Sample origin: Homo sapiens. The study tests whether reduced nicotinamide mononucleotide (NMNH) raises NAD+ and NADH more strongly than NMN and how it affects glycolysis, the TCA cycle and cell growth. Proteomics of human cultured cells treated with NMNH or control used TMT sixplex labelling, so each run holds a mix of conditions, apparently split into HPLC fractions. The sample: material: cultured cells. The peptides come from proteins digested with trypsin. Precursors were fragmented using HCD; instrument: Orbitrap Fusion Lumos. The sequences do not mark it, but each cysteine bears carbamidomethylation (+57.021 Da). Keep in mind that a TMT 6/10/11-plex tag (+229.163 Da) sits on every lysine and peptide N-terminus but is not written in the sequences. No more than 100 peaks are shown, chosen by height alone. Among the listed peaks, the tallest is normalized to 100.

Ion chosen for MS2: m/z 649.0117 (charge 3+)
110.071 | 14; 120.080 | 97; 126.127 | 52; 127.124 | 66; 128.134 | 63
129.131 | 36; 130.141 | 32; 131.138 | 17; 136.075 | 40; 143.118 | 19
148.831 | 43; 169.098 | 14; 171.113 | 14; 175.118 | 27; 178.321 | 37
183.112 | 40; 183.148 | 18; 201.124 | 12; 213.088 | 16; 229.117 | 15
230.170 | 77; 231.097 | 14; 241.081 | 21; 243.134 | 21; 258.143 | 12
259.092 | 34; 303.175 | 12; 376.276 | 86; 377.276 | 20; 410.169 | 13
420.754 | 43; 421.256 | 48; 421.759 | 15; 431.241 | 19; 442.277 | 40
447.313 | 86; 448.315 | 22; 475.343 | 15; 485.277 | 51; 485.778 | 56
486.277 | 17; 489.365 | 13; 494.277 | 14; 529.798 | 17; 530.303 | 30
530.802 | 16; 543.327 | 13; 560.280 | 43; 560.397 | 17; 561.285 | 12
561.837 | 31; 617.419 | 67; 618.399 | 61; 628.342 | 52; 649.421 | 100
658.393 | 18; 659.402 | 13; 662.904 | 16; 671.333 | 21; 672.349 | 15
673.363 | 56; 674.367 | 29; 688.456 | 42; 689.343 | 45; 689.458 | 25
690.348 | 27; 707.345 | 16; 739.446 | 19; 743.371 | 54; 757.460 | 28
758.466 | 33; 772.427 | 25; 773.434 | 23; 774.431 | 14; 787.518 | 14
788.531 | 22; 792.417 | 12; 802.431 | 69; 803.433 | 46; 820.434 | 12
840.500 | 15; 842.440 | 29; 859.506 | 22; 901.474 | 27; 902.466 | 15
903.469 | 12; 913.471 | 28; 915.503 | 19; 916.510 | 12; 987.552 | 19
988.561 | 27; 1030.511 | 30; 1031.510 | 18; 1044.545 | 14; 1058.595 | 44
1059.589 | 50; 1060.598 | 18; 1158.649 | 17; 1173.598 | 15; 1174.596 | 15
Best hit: EGWSLLEEVLEQQR (99%)
Chemical formula: C83[13C]4H138N21[15N]O28; Precursor error: -1.2 ppm; Backbone bonds with an ion: 11 of 13; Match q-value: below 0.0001; Taxon: Homo sapiens; Residues the ladder does not order: E1-W3
Interpreted peaks: 126.13 = reporter ion; 127.12 = reporter ion; 128.13 = reporter ion; 129.13 = reporter ion; 130.14 = reporter ion; 131.14 = reporter ion; 175.12 = y1; 230.17 = cleaved tag; 303.18 = y2; 431.24 = y3; 560.28 = y4; 561.29 = y4 isotope; 671.33 = b4-H2O; 672.35 = y11^2; 673.36 = y5; 674.37 = y5 isotope; 689.34 = b4; 690.35 = b4 isotope; 772.43 = y6; 773.43 = y6 isotope; 774.43 = a5; 802.43 = b5; 803.43 = b5 isotope; 901.47 = y7; 915.50 = b6; 916.51 = b6 isotope; 1030.51 = y8; 1031.51 = y8 isotope; 1044.55 = b7; 1173.60 = b8; 1174.60 = b8 isotope
Another precursor seems to contribute: LDLSVTEAVVAGIAK (3+), giving 376.28 = y1; 447.31 = y2; 560.40 = y3; 617.42 = y4; 658.39 = b4; 688.46 = y5; 757.46 = b5; 787.52 = y6; 987.55 = b7; 1058.60 = b8